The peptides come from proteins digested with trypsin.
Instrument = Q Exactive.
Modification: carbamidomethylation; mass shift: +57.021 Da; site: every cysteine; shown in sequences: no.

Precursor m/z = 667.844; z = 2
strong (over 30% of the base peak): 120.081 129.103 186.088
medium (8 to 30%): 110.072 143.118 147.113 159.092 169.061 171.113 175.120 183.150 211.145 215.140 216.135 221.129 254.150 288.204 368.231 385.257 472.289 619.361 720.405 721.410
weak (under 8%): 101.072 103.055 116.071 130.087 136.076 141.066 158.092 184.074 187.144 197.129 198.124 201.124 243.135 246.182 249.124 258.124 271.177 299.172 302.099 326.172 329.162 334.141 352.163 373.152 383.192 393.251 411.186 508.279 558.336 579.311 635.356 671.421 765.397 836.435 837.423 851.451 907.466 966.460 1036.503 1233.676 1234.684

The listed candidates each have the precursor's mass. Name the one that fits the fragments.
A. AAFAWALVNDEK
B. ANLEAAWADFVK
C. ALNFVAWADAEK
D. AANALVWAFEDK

B fits best. b and y ions matched to peaks: 1 for A, 11 for B, 3 for C and 1 for D.

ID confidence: 99%
What each peak is: y1 +K = 147.113 | y2 +V = 246.182 | y3 +F = 393.251 | y4 +D = 508.279 | y5 +A = 579.311 | y6 +W = 765.397 | y7 +A = 836.435 | y8 +A = 907.466 | y9 +E = 1036.503 | b2 +AN = 186.088 | b3 +L = 299.172 | y1-H2O = 129.103 | y1-NH3 = 130.087 | b2-NH3 = 169.061 | b4-NH3 = 411.186 | a2 = 158.092 | a3 = 271.177 | internal-AAW = 329.162 | internal-ADF = 334.141 | internal-WAD = 373.152 | imm. F = 120.081 | imm. W = 159.092